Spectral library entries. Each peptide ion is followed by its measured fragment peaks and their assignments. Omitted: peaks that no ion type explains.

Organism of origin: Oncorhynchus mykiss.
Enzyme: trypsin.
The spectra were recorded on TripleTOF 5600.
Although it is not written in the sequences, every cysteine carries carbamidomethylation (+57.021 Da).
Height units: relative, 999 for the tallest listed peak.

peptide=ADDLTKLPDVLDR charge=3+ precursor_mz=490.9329
213.087 114 internal PD
231.061 45 internal DD
242.185 69 internal KL
302.093 112 b3
403.233 182 y3
456.315 91 internal LTKL
502.296 356 y4
714.379 999 y6
757.417 90 b7
827.458 654 y7
969.470 45 b9
1056.606 45 y9
P(correct): 99%

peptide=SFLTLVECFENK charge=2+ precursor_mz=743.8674
207.115 810 a2
235.111 553 b2
244.129 53 y2-NH3
261.155 311 y2
348.193 161 b3
372.181 80 y3-H2O
373.176 93 y3-NH3
431.229 365 b4-H2O
449.238 175 b4
520.245 59 y4-NH3
537.268 189 y4
544.311 126 b5-H2O
562.329 79 b5
643.380 55 b6-H2O
697.292 203 y5
790.425 40 b7
808.333 160 y6-H2O
826.345 705 y6
925.417 999 y7
1038.483 555 y8
1139.546 724 y9
1252.610 191 y10
P(correct): 99%

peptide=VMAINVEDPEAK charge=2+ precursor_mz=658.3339
203.118 226 a2
218.152 220 y2
231.114 774 b2
426.234 555 y4-H2O
688.313 555 y6
787.399 549 y7
901.411 999 y8
1085.546 670 y10
1216.584 220 y11
P(correct): 99%